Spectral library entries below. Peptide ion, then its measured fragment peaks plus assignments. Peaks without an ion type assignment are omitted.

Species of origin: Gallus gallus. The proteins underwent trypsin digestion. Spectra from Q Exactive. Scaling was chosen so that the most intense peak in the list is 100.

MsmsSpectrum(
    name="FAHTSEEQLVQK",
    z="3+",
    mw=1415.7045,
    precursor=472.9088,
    mz=np.array([102.056, 110.072, 120.081, 147.110, 201.099, 258.142, 275.171, 356.174, 374.237, 401.672, 457.220, 487.323, 526.240, 544.252, 598.358, 615.386, 655.282, 673.293, 744.423, 784.323, 802.342, 930.398]),
    intensity=np.array([66.6, 52.6, 100.0, 40.5, 16.1, 74.5, 35.3, 35.6, 47.3, 9.5, 17.0, 34.8, 18.6, 8.9, 20.8, 8.8, 21.3, 22.4, 7.7, 8.1, 22.0, 13.0]),
    label=["imm(E)", "imm(H)", "imm(F)", "y1", "b2-H2O", "y2-NH3", "y2", "b3", "y3", "b7^2", "b4", "y4", "b5-H2O", "b5", "y5-NH3", "y5", "b6-H2O", "b6", "y6", "b7-H2O", "b7", "b8"]
)
Assignment confidence: secure